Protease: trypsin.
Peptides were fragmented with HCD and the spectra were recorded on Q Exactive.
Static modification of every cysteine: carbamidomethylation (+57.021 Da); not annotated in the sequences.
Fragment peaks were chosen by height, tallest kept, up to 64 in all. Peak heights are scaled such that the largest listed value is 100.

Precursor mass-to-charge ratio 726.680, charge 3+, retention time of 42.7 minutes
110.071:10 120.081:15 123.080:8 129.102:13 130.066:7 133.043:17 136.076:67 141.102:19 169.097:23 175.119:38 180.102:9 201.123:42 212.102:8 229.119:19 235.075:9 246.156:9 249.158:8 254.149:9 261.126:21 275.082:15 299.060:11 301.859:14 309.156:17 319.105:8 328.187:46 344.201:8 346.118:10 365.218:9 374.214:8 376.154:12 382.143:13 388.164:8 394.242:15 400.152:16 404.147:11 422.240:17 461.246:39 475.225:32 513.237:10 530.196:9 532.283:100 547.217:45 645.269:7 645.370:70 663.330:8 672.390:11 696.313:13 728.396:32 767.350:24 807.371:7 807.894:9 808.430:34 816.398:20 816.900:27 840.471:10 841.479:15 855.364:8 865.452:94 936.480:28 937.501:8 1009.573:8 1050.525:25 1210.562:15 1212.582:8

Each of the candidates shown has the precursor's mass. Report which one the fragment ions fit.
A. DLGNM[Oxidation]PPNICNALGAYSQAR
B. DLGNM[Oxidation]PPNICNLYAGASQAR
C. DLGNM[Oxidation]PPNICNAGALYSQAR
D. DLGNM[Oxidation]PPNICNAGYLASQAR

Answer D: DLGNM[Oxidation]PPNICNAGYLASQAR. Looking at matched b and y ions, we get 12 for A, 12 for B, 13 for C and 15 for D.

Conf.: 90%
Fragment assignments: 133.043 imm(C(cam)), 136.076 imm(Y), 175.119 y(1), 201.123 a(2), 212.102 internal PN, 229.119 b(2), 246.156 y(2), 275.082 internal CN, 309.156 internal PPN, 319.105 internal GNM[Oxidation], 346.118 internal CNA, 374.214 y(3), 388.164 internal NIC, 422.240 internal PPNI, 461.246 y(4), 530.196 b(5)-17, 532.283 y(5), 547.217 b(5), 645.370 y(6), 696.313 internal PPNICN, 807.894 y(15)-17(2+), 808.430 y(7), 816.398 y(15)(2+), 816.900 y(15)(2+) isotope, 855.364 b(8), 865.452 y(8), 936.480 y(9), 1050.525 y(10), 1210.562 y(11)